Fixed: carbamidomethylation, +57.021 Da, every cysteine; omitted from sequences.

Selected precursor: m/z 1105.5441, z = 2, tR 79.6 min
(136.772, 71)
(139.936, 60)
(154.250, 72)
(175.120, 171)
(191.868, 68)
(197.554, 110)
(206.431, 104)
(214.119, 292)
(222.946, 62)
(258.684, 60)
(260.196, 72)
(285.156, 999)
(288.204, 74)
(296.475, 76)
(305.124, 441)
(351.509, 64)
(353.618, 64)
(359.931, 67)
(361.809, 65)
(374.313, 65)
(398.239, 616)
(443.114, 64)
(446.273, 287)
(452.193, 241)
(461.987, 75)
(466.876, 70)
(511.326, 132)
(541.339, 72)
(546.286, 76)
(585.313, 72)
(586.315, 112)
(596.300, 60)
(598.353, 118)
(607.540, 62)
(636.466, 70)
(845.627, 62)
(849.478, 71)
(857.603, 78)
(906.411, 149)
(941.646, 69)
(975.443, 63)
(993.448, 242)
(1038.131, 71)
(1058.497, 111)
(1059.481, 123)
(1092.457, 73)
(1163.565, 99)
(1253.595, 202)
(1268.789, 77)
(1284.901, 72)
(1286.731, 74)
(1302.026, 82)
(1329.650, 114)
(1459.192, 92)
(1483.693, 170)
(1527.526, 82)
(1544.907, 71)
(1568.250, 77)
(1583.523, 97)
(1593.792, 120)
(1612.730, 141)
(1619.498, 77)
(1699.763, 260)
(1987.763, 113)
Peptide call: (carb)-GLAILSETEFLSCANDASIR, probability 99%
Chemical formula: C93H152N26O34S | Theoretical neutral mass: 2209.0685 Da | Error: +2.3 ppm | Cleavages seen: 12 of 19 | Species: Homo sapiens | Measured neutral mass: 2209.074 Da
Identified fragments:
  175.120 y1
  214.119 b2
  285.156 b3
  288.204 y2
  398.239 b4
  446.273 y4
  511.326 b5
  598.353 b6
  906.411 y8
  993.448 y9
  1253.595 y11
  1483.693 y13
  1612.730 y14
  1699.763 y15

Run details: Source organism: Homo sapiens. The digest was prepared with trypsin. Peptide fragmentation: HCD.